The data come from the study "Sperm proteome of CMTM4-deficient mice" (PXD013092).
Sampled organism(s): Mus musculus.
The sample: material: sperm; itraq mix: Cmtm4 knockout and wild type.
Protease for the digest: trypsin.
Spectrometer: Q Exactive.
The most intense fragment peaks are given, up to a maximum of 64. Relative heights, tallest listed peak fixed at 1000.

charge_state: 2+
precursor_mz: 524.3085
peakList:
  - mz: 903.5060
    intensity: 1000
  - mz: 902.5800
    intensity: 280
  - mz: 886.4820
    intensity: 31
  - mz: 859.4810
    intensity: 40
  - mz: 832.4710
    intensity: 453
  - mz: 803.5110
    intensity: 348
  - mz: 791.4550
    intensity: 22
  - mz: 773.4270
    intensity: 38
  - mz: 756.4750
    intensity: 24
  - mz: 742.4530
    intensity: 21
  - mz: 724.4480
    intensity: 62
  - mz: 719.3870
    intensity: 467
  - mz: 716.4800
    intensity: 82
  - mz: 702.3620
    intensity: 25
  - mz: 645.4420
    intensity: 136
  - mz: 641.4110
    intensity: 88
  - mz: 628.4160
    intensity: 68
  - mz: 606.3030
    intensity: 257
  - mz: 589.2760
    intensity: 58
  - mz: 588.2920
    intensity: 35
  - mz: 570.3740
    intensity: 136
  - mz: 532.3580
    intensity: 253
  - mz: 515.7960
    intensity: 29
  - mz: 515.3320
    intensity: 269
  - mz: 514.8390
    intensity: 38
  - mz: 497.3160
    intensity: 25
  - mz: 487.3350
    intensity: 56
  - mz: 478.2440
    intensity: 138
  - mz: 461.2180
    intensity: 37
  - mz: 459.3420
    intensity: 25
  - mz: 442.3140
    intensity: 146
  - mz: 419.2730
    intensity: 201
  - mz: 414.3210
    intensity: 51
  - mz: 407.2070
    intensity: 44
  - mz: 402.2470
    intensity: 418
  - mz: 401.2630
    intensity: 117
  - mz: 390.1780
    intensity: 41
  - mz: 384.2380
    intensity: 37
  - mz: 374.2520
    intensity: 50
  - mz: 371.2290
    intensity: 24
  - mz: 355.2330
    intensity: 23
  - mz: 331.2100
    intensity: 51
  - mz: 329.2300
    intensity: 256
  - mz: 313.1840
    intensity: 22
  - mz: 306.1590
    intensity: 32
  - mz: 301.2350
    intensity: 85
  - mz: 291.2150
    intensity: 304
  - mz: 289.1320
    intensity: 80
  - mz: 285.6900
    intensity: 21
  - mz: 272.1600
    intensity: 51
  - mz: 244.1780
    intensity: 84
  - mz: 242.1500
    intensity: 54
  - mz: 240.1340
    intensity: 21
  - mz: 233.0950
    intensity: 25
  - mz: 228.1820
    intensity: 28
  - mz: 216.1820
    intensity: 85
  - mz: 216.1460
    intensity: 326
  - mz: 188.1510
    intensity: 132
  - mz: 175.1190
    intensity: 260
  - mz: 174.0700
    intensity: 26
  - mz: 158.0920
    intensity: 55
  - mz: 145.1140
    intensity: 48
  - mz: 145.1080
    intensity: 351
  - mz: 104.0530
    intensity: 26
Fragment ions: [(175.1190, "y1"), (306.1590, "y2"), (407.2070, "y3"), (478.2440, "y4"), (606.3030, "y5"), (719.3870, "y6"), (832.4710, "y7"), (216.1460, "b1"), (329.2300, "b2"), (442.3140, "b3"), (570.3740, "b4"), (641.4110, "b5"), (742.4530, "b6"), (158.0920, "y1-NH3"), (289.1320, "y2-NH3"), (390.1780, "y3-NH3"), (461.2180, "y4-NH3"), (588.2920, "y5-H2O"), (589.2760, "y5-NH3"), (702.3620, "y6-NH3"), (724.4480, "b6-H2O"), (188.1510, "a1"), (301.2350, "a2"), (414.3210, "a3"), (515.7960, "prec-NH3^2+"), (233.0950, "TM internal"), (242.1500, "LQ internal"), (355.2330, "ILQ internal"), (104.0530, "immonium M"), (145.1080, "cleaved tag")]
Ranking:
1. [iTRAQ4plex]-AILQATMR (near certain, 99%)
Chemical formula: C42[13C]3H82N13[15N]O12S
Calculated monoisotopic mass: 1046.6028 Da
Precursor mass error: -0.4 ppm
Matched intensity: 47%
Cleavages seen: 7 of 7
From protein: Aminoacyl tRNA synthase complex-interacting multifunctional protein 1 (Aimp1, P31230)
Location: 36-43